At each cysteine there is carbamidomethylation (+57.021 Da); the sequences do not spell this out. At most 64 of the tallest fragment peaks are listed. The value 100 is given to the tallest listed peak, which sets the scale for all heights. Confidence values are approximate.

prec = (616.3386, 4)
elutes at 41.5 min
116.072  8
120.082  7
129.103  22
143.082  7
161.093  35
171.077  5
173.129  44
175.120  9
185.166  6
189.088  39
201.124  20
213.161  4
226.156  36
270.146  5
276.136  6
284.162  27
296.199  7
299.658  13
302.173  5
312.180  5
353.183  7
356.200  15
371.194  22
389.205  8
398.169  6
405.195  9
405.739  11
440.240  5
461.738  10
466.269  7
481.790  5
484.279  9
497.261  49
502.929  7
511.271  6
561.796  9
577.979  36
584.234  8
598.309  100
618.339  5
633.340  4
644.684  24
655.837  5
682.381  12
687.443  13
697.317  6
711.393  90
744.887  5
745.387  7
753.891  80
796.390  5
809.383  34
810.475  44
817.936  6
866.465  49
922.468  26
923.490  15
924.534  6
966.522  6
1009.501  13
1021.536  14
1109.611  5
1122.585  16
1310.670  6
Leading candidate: TKTSISIPKPGQDGEIVITGQHR, 0.90
Chemical formula: C106H180N32O35
Calculated mass: 2461.3289 Da
Matched intensity: 73%
Bonds covered: 13 of 22
Source protein: Activating signal cointegrator 1 complex subunit 1 (ASCC1, Q8N9N2)
Location: 116-138
Organism: Homo sapiens
Neutral mass: 2461.325 Da
Residues the ladder does not order: T1-S4, S6-I7, P10-D13, G14-I16
Interpreted peaks: [(161.093, "int(TS-CO)"), (171.077, "int(TS-H2O)"), (173.129, "int(SI-CO)"), (175.120, "y1"), (185.166, "int(IV-CO)"), (189.088, "int(TS)"), (201.124, "int(SI)"), (213.161, "int(IV)"), (226.156, "int(PK)"), (284.162, "int(TSI-H2O)"), (299.658, "y5 2+"), (302.173, "int(TSI)"), (312.180, "y2"), (356.200, "y6 2+"), (389.205, "int(TSIS)"), (398.169, "int(PGQD)"), (405.739, "y7 2+"), (440.240, "y3"), (497.261, "y4"), (502.929, "y14 3+"), (577.979, "y16 3+"), (584.234, "int(PGQDGE)"), (598.309, "y5"), (644.684, "y18 3+"), (682.381, "y19 3+"), (711.393, "y6"), (744.887, "y14-H2O 2+"), (745.387, "y14-H2O 2+ iso1"), (753.891, "y14 2+"), (810.475, "b8-H2O"), (817.936, "y15 2+"), (866.465, "y16 2+"), (966.522, "y18 2+"), (1109.611, "y10")]

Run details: The sample was sourced from Homo sapiens. How were the ions fragmented? By HCD.